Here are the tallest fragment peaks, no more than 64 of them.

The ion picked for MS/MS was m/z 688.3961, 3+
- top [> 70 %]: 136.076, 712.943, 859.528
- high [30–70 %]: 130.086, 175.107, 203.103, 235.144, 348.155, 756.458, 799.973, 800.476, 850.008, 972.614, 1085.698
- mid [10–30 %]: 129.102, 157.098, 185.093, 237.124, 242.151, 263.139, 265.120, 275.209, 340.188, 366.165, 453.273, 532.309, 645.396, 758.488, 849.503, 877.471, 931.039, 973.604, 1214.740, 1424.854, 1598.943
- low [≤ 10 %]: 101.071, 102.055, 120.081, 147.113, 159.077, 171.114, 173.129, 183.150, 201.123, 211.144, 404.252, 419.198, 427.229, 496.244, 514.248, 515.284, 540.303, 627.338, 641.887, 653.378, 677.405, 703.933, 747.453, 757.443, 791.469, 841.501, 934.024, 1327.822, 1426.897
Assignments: 147.113 (y1 +K), 275.209 (y2 +K), 404.252 (y3 +E), 532.309 (y4 +Q), 645.396 (y5 +L), 859.528 (y7 +TI), 972.614 (y8 +I), 1085.698 (y9 +L), 1214.740 (y10 +E), 1327.822 (y11 +L), 712.943 (y12++ +P), 756.458 (y13++ +S), 1598.943 (y14 +S), 799.973 (y14++), 849.503 (y15++ +V), 931.039 (y16++ +Y), 203.103 (b2 +TT), 366.165 (b3 +Y), 129.102 (y1-H2O), 130.086 (y1-NH3), 515.284 (y4-NH3), 703.933 (y12-H2O++), 747.453 (y13-H2O++), 791.469 (y14-NH3++), 185.093 (b2-H2O), 348.155 (b3-H2O), 175.107 (a2), 183.150 (int(PL-CO)), 211.144 (int(PL)), 235.144 (int(YV-CO)), 237.124 (int(TY-CO)), 242.151 (int(LQ)), 263.139 (int(YV)), 265.120 (int(TY)), 340.188 (int(PLE)), 453.273 (int(PLEL)), 101.071 (imm Q), 102.055 (imm E), 136.076 (imm Y), 800.476 (y14++ iso1), 850.008 (y15++ iso1)
Best hit: TTYVSSPLELITILQEKK (99%)
PTMs: none | Error: +5.0 ppm | Matched intensity: 84% | Bond coverage: 15 of 17 | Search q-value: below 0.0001 | Protein's organism: Cellulophaga lytica | Neutral mass: 2062.166 Da | Residues whose order the peaks leave open: T12-I13

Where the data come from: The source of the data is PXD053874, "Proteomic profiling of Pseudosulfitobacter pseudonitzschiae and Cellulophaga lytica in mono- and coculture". Species in the dataset: Cellulophaga lytica and Pseudosulfitobacter pseudonitzschiae. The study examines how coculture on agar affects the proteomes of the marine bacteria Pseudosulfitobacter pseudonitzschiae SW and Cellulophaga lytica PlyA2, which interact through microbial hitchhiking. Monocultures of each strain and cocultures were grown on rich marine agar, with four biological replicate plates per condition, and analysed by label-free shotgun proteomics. Experimental condition: material: cells from agar colonies; medium: RMAR agar (1.2% agar). The digestion used trypsin. Instrument used: Orbitrap Exploris 480. Fragmentation used: HCD.